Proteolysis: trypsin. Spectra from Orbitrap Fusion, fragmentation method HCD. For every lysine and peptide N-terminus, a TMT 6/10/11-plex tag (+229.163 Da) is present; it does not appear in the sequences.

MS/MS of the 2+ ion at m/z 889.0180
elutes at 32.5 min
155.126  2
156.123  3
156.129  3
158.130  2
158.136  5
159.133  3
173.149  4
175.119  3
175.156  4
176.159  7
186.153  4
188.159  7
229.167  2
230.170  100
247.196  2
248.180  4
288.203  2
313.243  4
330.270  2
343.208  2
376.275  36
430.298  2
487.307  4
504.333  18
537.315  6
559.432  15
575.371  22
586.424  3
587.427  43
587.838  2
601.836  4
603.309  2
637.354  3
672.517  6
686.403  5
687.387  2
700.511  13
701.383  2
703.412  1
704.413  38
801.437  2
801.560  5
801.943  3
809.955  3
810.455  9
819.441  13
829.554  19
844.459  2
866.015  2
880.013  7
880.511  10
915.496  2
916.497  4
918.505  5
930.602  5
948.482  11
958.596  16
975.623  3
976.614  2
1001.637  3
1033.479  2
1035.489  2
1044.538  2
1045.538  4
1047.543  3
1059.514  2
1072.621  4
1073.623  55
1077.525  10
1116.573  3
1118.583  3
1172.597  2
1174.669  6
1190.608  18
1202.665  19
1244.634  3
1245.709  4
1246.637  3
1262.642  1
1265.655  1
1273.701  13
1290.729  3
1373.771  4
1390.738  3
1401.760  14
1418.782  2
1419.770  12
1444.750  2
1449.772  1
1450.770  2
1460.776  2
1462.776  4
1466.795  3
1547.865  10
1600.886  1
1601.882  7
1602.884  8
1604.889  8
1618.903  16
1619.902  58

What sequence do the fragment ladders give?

Precursor m/z = 889.0180, charge = 2+, neutral mass = 1776.021 Da.

y series, read from the C-terminus, starting from water plus a proton (19.018):
y1 376.275: +357.257 = K(+229.16)
y2 504.333: +128.058 = Q
y3 575.371: +71.038 = A
y4 704.413: +129.042 = E
y5 819.441: +115.028 = D
y6 948.482: +129.041 = E
y7 1077.525: +129.043 = E
y8 1190.608: +113.083 = L/I
Between the last y ion and the whole peptide (MH+): 586.42 = K(+229.16) with the terminal +229.16

The b-ion series, read from the N-terminus, with a start of 1.007 (one proton):
b1 587.427: +586.420 = K(+229.16) with the terminal +229.16
b2 700.511: +113.084 = L/I
b3 829.554: +129.043 = E
b4 958.596: +129.042 = E
b5 1073.623: +115.027 = D
b6 1202.665: +129.042 = E
b7 1273.701: +71.036 = A
b8 1401.760: +128.059 = Q
Mass difference, last b ion to MH+ minus H2O: 357.26 = K(+229.16)

Calculated mass 1776.024 Da; matched peptide KLEEDEAQK. Telling L from I takes more than these masses.

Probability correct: 99%
Ion assignments: 230.17 is intact tag; 1073.62 is b5; 587.43 is b1; 704.41 is y4; 376.28 is y1; 575.37 is y3; 829.55 is b3; 1202.67 is b6; 1190.61 is y8; 504.33 is y2; 958.60 is b4; 559.43 is a1; 1401.76 is b8; 700.51 is b2; 819.44 is y5; 1273.70 is b7; 948.48 is y6; 1077.53 is y7; 880.51 is precursor-NH3^2; 880.01 is precursor-H2O^2; 672.52 is a2; 537.32 is b5^2; 1174.67 is a6; 930.60 is a4; 801.56 is a3; 686.40 is y4-H2O; 601.84 is b6^2; 1245.71 is a7; 487.31 is y2-NH3; 1373.77 is a8; 637.35 is b7^2; 1059.51 is y7-H2O; 687.39 is y4-NH3; 701.38 is b8^2; 801.44 is y5-H2O; 1172.60 is y8-H2O